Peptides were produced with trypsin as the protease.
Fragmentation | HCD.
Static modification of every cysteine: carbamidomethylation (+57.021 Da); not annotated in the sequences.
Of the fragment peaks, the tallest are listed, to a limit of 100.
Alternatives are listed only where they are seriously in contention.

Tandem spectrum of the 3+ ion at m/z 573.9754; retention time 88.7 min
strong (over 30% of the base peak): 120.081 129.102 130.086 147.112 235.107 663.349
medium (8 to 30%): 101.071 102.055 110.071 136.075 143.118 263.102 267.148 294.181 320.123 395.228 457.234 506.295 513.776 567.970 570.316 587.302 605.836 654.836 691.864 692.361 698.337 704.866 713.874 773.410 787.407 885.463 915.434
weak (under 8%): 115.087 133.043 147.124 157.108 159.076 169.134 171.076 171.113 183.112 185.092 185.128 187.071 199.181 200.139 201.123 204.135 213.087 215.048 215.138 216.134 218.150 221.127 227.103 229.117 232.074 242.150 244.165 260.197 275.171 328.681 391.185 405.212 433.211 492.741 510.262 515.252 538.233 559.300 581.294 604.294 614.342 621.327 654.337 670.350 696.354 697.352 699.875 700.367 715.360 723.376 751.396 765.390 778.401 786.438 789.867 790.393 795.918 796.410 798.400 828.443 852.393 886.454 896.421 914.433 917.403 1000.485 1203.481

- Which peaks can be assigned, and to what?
  y1 +K at 147.112; y2 +F at 294.181; y3 +T at 395.228; y5 +AD at 581.294; b5^2 at 328.681; b8^2 +GAE at 457.234; b9^2 +I at 513.776; b10^2 +L at 570.316; b11^2 +A at 605.836; b12^2 +D at 663.349; b13^2 +T at 713.874; b14^2 +F at 787.407; y1-H2O at 129.102; y1-NH3 at 130.086; y13-NH3^2 at 723.376; y14-H2O^2 at 773.410; b6-NH3 at 696.354; b12-H2O^2 at 654.337; b12-NH3^2 at 654.836; b13-H2O^2 at 704.866; b14-H2O^2 at 778.401; precursor-H2O^3 at 567.970; internal-AD-CO at 159.076; internal-LA at 185.128; internal-AD at 187.071; imm. Q at 101.071; imm. E at 102.055; imm. F at 120.081

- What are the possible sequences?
  RTNQRGAEILADTFK
Confidence in the match: 0.99